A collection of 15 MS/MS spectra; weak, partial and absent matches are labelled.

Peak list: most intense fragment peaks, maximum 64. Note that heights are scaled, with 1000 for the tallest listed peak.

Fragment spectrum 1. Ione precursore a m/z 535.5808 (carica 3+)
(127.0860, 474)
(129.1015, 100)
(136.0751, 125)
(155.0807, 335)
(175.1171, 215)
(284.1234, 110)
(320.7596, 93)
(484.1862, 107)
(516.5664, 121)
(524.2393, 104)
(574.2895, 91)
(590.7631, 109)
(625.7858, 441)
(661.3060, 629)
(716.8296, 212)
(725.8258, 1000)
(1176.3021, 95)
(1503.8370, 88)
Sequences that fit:
* GPEAANVTGPDGENVR with a sodium ion in place of a proton (+21.982 Da) (unlocalised) | 0.40
Fragment annotation:
mz,ion
127.0860,a2
155.0807,b2
175.1171,y1
284.1234,b3
516.5664,y15+++
524.2393,y10-H2O++
574.2895,y5
625.7858,y12++
661.3060,y13++
725.8258,y14++

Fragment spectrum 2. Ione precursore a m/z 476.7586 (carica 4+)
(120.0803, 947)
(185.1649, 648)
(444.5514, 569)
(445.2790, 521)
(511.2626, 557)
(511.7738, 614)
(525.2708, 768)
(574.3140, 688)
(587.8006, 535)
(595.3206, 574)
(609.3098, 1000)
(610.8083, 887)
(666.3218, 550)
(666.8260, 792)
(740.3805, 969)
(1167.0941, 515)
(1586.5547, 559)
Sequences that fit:
* KISQVQDIVPALELANK + a calcium ion in place of two protons (+37.947 Da) (site open) | 0.40
Fragment annotation:
mz,ion
445.2790,y4
525.2708,b9++
574.3140,y5
609.3098,b11++
610.8083,y11++
666.3218,y12-NH3++
666.8260,y12-NH3++ isotope

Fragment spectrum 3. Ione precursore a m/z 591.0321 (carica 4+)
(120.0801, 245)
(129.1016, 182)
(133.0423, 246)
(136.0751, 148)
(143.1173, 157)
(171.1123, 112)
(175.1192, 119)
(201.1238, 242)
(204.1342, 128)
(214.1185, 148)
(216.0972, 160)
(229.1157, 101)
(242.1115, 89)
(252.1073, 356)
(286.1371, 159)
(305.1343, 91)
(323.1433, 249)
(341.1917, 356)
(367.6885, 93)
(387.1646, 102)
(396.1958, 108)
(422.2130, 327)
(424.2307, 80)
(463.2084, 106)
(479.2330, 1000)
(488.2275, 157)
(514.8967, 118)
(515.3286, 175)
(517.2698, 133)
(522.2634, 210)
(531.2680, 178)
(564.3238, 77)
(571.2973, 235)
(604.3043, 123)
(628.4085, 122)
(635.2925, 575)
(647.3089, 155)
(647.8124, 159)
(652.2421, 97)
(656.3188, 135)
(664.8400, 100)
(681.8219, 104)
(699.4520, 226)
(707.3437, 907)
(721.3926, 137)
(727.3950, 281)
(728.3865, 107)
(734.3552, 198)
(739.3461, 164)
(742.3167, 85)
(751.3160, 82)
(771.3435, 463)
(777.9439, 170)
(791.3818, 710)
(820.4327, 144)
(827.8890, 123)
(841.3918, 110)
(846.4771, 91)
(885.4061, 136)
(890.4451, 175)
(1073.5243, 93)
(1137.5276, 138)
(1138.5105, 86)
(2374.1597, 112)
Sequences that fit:
* HNAVGIDLGT(-18.01)TYSC(+57.02)VGVFM(+15.99)HGK | 0.45
* HNAVGIDLGTT(-18.01)YSC(+57.02)VGVFM(+15.99)HGK | 0.45
Fragment annotation (first sequence):
mz,ion
120.0801,Imm-F
129.1016,y1-H2O
133.0423,Imm-C(cam)
136.0751,Imm-Y
143.1173,int(AV-CO)
171.1123,int(AV)
201.1238,int(ID-CO)
204.1342,y2
229.1157,int(ID)
242.1115,int(GT(-18.01)T)
252.1073,b2
286.1371,int(GID)
305.1343,b3-H2O
323.1433,b3
341.1917,y3
367.6885,y6++
396.1958,y7++
422.2130,b4
424.2307,y4-CH4SO
479.2330,b5
488.2275,y4
522.2634,b11-H2O++
531.2680,b11++
571.2973,y5-CH4SO
635.2925,y5
647.3089,y18+++
647.8124,b13-NH3++
656.3188,b13++
707.3437,b7
734.3552,y6
739.3461,y14-CH4SO++
771.3435,y14++
791.3818,y7
820.4327,b8
827.8890,y15++
885.4061,y16++
890.4451,y8
1137.5276,y10

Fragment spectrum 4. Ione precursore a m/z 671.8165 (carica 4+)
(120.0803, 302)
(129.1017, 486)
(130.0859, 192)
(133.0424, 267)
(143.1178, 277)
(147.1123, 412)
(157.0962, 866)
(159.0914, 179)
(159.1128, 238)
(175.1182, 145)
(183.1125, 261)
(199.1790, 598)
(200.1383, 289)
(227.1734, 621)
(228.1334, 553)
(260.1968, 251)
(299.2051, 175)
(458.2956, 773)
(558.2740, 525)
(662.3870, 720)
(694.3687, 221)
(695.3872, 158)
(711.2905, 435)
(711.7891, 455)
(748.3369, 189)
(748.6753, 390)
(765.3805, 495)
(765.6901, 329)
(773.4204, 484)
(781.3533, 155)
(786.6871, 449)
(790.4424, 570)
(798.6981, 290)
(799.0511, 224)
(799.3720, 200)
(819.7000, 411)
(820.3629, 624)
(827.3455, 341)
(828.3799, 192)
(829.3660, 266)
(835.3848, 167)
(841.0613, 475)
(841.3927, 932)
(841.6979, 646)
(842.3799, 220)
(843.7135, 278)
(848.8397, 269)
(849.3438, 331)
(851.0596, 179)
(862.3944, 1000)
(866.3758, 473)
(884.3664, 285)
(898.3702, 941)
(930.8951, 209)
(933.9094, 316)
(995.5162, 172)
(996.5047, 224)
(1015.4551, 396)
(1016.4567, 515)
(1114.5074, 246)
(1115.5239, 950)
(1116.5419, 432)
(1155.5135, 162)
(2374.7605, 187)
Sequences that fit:
* VGAVDM(+15.99)TQHQSVGGPYNVQGFPTLK plus a calcium ion in place of two protons (+37.947 Da), site not determined | 0.35
Fragment annotation:
mz,ion
120.0803,Imm-F
129.1017,a2
130.0859,y1-NH3
147.1123,y1
157.0962,b2
200.1383,a3
228.1334,b3
260.1968,y2
458.2956,y4
662.3870,y6
711.2905,b14++
711.7891,b14++ isotope
773.4204,y7-NH3
786.6871,y21+++
790.4424,y7
819.7000,y22+++
862.3944,y24+++
898.3702,b17++

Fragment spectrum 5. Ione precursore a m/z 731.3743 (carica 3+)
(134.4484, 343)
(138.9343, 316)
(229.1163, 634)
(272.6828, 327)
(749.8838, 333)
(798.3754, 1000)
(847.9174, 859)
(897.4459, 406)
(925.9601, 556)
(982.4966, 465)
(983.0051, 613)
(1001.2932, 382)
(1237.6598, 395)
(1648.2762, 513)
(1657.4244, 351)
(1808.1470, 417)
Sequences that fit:
* LDLGVVPLAGTIGEGTTQGLDK with a calcium ion in place of two protons (+37.947 Da) (unlocalised) | 0.40
Fragment annotation:
mz,ion
229.1163,b2
798.3754,y16++
847.9174,y17++
897.4459,y18++
925.9601,y19++
982.4966,y20++
983.0051,y20++ isotope

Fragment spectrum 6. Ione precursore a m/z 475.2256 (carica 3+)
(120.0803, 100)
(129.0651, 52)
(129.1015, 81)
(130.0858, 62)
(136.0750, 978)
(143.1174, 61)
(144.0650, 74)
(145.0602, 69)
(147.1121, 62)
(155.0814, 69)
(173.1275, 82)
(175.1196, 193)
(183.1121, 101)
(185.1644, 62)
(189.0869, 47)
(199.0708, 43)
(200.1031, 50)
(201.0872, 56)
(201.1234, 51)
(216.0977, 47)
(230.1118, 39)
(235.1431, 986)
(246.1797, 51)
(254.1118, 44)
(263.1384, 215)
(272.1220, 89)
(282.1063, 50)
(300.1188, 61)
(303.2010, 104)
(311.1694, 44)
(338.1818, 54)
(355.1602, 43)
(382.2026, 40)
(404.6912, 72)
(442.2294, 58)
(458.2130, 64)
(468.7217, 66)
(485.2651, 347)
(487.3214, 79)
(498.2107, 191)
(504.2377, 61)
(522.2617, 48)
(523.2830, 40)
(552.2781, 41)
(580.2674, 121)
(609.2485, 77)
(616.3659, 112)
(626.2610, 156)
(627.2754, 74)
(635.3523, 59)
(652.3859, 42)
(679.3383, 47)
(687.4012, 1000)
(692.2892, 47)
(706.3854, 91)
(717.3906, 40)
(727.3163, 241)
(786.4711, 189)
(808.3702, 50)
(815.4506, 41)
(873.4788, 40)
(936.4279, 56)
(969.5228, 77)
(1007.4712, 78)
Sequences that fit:
* DT(-18.01)TVAGAVTQC(+57.02)YR | 0.25
* DTT(-18.01)VAGAVTQC(+57.02)YR | 0.15
* D(-18.01)TTVAGAVTQC(+57.02)YR | 0.15
* DTTVAGAVT(-18.01)QC(+57.02)YR | 0.05
Fragment annotation (first sequence):
mz,ion
136.0750,Imm-Y
175.1196,y1
199.0708,b2
200.1031,int(AGA)
272.1220,a3
282.1063,b3-H2O
300.1188,b3
338.1818,y2
355.1602,y5-H2O++
404.6912,y6-H2O++
468.7217,y8-H2O++
498.2107,y3
504.2377,y9-H2O++
580.2674,b7-H2O
609.2485,y4-NH3
679.3383,b8-H2O
727.3163,y5
808.3702,y6-H2O
936.4279,y8-H2O
1007.4712,y9-H2O

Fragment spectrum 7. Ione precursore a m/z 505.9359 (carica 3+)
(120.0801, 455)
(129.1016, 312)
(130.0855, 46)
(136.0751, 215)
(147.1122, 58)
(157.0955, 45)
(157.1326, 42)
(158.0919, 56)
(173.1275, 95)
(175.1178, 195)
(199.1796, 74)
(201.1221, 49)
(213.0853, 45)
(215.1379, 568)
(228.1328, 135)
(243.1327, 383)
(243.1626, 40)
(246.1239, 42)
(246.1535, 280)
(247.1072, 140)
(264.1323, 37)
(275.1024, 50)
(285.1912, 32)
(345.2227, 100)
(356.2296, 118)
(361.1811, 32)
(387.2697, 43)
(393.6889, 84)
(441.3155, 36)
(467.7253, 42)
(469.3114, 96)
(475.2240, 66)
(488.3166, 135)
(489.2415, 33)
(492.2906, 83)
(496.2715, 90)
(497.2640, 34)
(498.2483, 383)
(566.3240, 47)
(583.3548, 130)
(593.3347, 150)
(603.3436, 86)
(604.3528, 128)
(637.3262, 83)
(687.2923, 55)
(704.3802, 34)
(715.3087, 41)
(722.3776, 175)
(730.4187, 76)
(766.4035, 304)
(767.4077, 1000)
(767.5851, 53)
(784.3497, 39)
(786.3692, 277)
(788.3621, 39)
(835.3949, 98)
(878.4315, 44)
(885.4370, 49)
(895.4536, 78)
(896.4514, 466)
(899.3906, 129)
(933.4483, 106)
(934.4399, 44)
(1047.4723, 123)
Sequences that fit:
* KGVAINFVT(-18.01)ENDAR | 0.60
* KGVAINFVTE(-18.01)NDAR | 0.25
Fragment annotation (first sequence):
mz,ion
120.0801,Imm-F
158.0919,y1-NH3
175.1178,y1
228.1328,int(GVA)
246.1535,y2
285.1912,b3
356.2296,b4
361.1811,y3
393.6889,y7++
441.3155,a5
469.3114,b5
475.2240,y4
566.3240,b6-NH3
583.3548,b6
687.2923,y6
730.4187,b7
786.3692,y7
933.4483,y8
1047.4723,y9

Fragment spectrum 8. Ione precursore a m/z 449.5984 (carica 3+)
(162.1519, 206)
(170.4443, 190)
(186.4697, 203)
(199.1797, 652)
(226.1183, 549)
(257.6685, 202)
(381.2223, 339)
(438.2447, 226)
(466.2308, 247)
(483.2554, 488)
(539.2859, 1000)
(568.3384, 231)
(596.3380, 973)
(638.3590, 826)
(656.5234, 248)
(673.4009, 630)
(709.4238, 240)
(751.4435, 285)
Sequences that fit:
* PQSGLLLVTGPHK | 0.99
Fragment annotation:
mz,ion
226.1183,b2
381.2223,y3
438.2447,y4
466.2308,b5-NH3
483.2554,b5
539.2859,y5
596.3380,b6
638.3590,y6
709.4238,b7
751.4435,y7

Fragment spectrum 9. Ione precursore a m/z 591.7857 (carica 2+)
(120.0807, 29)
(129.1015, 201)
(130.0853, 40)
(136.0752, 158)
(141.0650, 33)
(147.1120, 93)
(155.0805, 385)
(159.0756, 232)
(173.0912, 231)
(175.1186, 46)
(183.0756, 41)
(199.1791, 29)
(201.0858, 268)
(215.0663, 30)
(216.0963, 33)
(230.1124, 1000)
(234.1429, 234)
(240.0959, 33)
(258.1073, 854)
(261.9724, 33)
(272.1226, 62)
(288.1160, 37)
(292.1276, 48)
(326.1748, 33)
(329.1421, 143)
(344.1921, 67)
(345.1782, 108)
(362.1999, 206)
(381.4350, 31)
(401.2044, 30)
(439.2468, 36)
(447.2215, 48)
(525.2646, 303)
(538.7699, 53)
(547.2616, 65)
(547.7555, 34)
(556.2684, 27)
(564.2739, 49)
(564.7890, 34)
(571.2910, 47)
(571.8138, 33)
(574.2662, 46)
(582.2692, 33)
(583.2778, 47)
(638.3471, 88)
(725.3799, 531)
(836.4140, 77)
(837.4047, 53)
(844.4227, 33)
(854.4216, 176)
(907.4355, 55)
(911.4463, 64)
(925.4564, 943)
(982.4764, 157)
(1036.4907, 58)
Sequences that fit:
* AE(+57.02)AESLYQSK | 0.50
* (+57.02)-AEAESLYQSK | 0.20
Fragment annotation (first sequence):
mz,ion
129.1015,y1-H2O
130.0853,y1-NH3
136.0752,Imm-Y
147.1120,y1
173.0912,int(AE-CO)
183.0756,int(AE-H2O)
201.0858,int(AE)
216.0963,int(QS)
230.1124,a2
234.1429,y2
240.0959,b2-H2O
258.1073,b2
288.1160,int(AES)
292.1276,int(YQ)
329.1421,b3
344.1921,y3-H2O
345.1782,y3-NH3
362.1999,y3
525.2646,y4
547.2616,y9-H2O++
547.7555,y9-NH3++
556.2684,y9++
638.3471,y5
725.3799,y6
836.4140,y7-H2O
854.4216,y7
925.4564,y8

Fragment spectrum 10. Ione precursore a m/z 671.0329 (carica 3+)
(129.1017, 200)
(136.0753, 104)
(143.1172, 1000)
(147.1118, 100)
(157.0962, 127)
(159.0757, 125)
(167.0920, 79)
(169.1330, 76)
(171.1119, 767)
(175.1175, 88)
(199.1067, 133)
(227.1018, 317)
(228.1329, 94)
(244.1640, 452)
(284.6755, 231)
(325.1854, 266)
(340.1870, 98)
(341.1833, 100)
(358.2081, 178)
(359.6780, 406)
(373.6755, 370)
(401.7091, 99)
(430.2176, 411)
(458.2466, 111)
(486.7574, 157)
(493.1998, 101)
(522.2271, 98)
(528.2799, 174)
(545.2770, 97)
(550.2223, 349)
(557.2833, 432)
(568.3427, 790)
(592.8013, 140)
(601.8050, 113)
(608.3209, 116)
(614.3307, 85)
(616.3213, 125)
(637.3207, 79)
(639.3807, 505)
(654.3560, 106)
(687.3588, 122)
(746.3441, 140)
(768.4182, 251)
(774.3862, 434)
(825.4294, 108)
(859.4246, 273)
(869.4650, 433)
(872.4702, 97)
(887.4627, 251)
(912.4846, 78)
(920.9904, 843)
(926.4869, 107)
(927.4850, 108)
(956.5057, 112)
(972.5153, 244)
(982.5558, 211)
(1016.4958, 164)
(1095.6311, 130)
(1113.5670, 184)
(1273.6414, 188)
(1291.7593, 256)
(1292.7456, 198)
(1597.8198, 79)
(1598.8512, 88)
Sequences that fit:
* VAPE(+57.02)EHPVLLTEAPLNPK | 0.20
* VAPEE(+57.02)HPVLLTEAPLNPK | 0.20
* VAPEEH(+57.02)PVLLTEAPLNPK | 0.20
Fragment annotation (first sequence):
mz,ion
129.1017,y1-H2O
143.1172,a2
147.1118,y1
171.1119,b2
228.1329,int(LN)
244.1640,y2
284.6755,y5++
325.1854,int(PLN)
341.1833,y3-NH3
358.2081,y3
550.2223,int(PE(+57.02)EH)
568.3427,y5
614.3307,y16+++
639.3807,y6
746.3441,int(PE(+57.02)EHPV)
768.4182,y7
869.4650,y8
872.4702,y15++
912.4846,y16-NH3++
920.9904,y16++
956.5057,y17++
982.5558,y9
1095.6311,y10
1291.7593,y12

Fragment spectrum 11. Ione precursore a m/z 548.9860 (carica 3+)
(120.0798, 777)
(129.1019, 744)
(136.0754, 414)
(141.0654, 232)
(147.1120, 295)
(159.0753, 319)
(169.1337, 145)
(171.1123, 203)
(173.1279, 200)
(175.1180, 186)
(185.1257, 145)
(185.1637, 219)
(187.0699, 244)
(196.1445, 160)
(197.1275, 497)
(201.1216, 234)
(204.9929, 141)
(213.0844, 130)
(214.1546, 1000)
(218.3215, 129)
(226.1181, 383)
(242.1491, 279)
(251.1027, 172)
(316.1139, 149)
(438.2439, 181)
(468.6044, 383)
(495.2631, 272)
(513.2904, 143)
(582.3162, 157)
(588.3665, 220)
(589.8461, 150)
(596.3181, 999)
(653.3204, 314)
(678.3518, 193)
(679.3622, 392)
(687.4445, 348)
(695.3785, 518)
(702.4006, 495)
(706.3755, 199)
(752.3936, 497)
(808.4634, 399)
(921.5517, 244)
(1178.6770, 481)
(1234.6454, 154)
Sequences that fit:
* QLPQSGLLLVTGPH(+57.02)K | 0.75
Fragment annotation:
mz,ion
129.1019,y1-H2O
141.0654,int(TG-H2O)
147.1120,y1
159.0753,int(TG)
171.1123,int(GL)
173.1279,int(VT-CO)
201.1216,int(VT)
214.1546,a2
226.1181,int(PQ)
242.1491,b2
438.2439,y3
468.6044,y13+++
495.2631,y4
589.8461,y11++
596.3181,y5
678.3518,y6-NH3
695.3785,y6
702.4006,y13++
808.4634,y7
921.5517,y8
1178.6770,y11

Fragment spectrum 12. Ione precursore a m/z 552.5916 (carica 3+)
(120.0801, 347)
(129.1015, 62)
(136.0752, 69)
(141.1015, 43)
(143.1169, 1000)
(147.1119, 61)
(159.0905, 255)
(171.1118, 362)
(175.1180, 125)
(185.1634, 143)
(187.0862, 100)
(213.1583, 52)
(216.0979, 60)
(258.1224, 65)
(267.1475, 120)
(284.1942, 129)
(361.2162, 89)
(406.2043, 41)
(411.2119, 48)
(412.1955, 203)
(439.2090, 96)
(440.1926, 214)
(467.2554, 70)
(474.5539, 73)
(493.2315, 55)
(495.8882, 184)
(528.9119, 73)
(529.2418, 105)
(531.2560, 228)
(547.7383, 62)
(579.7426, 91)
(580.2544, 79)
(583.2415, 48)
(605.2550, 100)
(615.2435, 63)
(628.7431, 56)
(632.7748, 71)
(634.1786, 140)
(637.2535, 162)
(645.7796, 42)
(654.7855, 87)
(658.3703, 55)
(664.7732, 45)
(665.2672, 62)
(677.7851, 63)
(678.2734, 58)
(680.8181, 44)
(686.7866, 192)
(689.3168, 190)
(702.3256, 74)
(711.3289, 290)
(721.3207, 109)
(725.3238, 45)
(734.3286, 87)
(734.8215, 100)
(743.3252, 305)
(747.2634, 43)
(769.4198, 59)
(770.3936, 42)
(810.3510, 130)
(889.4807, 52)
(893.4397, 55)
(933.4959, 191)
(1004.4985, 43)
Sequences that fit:
* AVLVDLEPGTM(+15.99)DSVR, carrying a calcium ion in place of two protons (+37.947 Da) at an undetermined site | 0.25
* AVLVDLEP(+15.99)GTMDSVR and a calcium ion in place of two protons (+37.947 Da), position not fixed by the fragments | 0.15
Fragment annotation (first sequence):
mz,ion
143.1169,a2
171.1118,b2
175.1180,y1
284.1942,b3
361.2162,y3
495.8882,y13+++
528.9119,y14+++
529.2418,y14+++ isotope
531.2560,p-CH4SO+++
547.7383,y10-CH4SO++
579.7426,y10++
605.2550,y11-CH4SO++
628.7431,y11-NH3++
637.2535,y11++
654.7855,y12-CH4SO++
677.7851,y12-H2O++
678.2734,y12-NH3++
686.7866,y12++
711.3289,y13-CH4SO++
734.3286,y13-H2O++
734.8215,y13-NH3++
743.3252,y13++

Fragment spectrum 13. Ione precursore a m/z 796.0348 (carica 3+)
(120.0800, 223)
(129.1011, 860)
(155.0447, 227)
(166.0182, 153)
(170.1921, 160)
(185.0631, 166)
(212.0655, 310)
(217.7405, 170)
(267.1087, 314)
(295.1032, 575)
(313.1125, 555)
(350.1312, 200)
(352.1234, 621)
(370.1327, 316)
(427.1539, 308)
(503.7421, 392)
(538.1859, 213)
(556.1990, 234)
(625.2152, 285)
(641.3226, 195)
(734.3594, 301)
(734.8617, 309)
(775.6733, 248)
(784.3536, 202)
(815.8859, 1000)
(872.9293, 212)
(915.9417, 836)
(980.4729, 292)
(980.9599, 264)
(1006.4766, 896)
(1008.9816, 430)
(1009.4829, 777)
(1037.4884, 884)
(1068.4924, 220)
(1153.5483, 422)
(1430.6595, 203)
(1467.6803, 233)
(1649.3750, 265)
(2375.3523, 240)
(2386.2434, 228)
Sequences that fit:
* GN(-17.03)GTGGESIYGEKFPDENFKEK | 0.70
Fragment annotation:
mz,ion
120.0800,Imm-F
129.1011,y1-H2O
155.0447,b2
212.0655,b3
295.1032,b4-H2O
313.1125,b4
350.1312,int(YGE)
352.1234,b5-H2O
370.1327,b5
427.1539,b6
503.7421,y8++
538.1859,b7-H2O
556.1990,b7
625.2152,b8-H2O
641.3226,y10++
734.3594,y12++
734.8617,y12++ isotope
815.8859,y13++
915.9417,y15++
980.4729,y16++
1006.4766,y8
1008.9816,y17++
1009.4829,y17++ isotope
1037.4884,y18++
1153.5483,y9

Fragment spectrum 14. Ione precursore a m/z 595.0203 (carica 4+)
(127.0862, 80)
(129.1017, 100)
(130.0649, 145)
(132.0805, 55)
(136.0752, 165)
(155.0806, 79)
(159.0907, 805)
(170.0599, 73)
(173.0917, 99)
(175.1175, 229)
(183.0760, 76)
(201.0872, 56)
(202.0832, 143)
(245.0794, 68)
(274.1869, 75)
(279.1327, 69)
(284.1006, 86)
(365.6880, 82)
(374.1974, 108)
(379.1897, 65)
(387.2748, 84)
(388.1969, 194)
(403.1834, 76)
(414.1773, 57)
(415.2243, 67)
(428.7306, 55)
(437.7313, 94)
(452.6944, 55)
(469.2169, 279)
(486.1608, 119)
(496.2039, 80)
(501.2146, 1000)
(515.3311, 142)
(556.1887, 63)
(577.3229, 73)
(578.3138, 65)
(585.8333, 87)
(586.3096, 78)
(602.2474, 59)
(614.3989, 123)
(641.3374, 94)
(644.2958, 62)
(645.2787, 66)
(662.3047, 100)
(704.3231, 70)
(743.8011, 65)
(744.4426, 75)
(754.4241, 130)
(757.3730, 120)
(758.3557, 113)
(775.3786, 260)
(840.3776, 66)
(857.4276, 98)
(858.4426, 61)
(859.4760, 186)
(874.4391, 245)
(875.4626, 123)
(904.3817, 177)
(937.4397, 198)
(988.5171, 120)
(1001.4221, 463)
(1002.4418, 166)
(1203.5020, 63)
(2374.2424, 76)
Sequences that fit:
* QHHTTGLVWNSDPGAT(-18.01)PM(+15.99)C(+57.02)NR | 0.35
Fragment annotation:
mz,ion
127.0862,int(PG-CO)
155.0806,int(PG)
159.0907,Imm-W
175.1175,y1
202.0832,int(NS)
379.1897,b7-H2O++
388.1969,b7++
403.1834,b3
428.7306,b8-H2O++
437.7313,b8++
452.6944,y8++
469.2169,y9-CH4SO++
501.2146,y9++
602.2474,y11++
644.2958,b6-H2O
645.2787,b6-NH3
662.3047,b6
743.8011,y13-NH3++
757.3730,b7-H2O
758.3557,b7-NH3
775.3786,b7
840.3776,y8-CH4SO
857.4276,b8-NH3
874.4391,b8
904.3817,y8
1001.4221,y9
1203.5020,y11

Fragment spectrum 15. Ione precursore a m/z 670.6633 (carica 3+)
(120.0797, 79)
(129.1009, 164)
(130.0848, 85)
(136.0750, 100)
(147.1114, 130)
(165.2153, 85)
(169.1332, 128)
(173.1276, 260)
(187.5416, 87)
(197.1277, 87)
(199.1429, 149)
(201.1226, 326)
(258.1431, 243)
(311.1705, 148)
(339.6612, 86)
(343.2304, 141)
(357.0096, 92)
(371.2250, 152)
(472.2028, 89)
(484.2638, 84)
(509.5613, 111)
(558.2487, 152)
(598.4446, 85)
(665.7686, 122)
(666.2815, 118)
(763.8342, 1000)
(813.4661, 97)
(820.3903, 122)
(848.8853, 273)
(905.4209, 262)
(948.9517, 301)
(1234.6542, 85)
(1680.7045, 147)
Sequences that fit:
* ISLGLPVGAVMNC(+57.02)ADNTGAK with a sodium ion in place of a proton (+21.982 Da); the site is not settled | 0.40
Fragment annotation:
mz,ion
129.1009,y1-H2O
130.0848,y1-NH3
147.1114,y1
169.1332,int(PV-CO)
173.1276,a2
197.1277,int(PV)
201.1226,b2
258.1431,y3-NH3
343.2304,a4
371.2250,b4
665.7686,y13++
763.8342,y15++
820.3903,y16++
848.8853,y17++
905.4209,y18++
948.9517,y19++

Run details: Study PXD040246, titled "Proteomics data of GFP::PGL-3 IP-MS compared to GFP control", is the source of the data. This one is from Caenorhabditis elegans. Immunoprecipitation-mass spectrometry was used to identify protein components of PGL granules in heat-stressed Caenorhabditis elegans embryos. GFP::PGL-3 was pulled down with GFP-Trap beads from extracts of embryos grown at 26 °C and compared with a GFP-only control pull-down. Conditions of this sample: material: embryos; treatment: heat stress (26 °C); extract: GFP-Trap immunoprecipitation. Digest: trypsin. Instrument = Orbitrap Exploris 480; fragmentation = HCD.